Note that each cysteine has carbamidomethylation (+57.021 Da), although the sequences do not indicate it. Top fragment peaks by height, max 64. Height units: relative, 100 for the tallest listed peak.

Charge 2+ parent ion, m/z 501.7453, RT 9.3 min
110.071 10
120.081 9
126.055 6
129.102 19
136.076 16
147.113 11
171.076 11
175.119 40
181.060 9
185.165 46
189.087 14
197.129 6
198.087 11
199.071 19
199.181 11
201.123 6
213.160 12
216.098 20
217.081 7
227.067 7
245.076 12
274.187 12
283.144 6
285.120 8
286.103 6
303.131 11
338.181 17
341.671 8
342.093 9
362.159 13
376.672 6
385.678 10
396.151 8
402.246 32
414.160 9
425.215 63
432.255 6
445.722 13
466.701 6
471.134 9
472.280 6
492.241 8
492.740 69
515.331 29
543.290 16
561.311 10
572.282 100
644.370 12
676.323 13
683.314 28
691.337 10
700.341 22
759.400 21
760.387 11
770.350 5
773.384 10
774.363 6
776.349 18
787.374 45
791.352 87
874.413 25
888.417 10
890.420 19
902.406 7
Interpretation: QDDEIQVR [0.99]
Error: -1.7 ppm | Intensity explained: 23% | Bond coverage: 6 of 7 | Measured neutral mass: 1001.476 Da
Ions assigned: 175.119 = y1, 274.187 = y2, 402.246 = y3, 515.331 = y4, 644.370 = y5, 759.400 = y6, 227.067 = b2-17, 342.093 = b3-17, 471.134 = b4-17, 216.098 = a2, 492.740 = p-18^2+
Probably co-isolated: ESSQFSYR/2 at m/z 502.23, with 217.081 = b2, 338.181 = y2, 425.215 = y3, 572.282 = y4, 700.341 = y5, 787.374 = y6

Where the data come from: Origin (species): Scophthalmus maximus. Recorded for this sample: material: liver lipid droplets; time: 48 hours post-injection; treatment: PBS injection (control). Digestion enzyme: trypsin. The mass spectrometer used was Q Exactive HF, with HCD as the fragmentation method.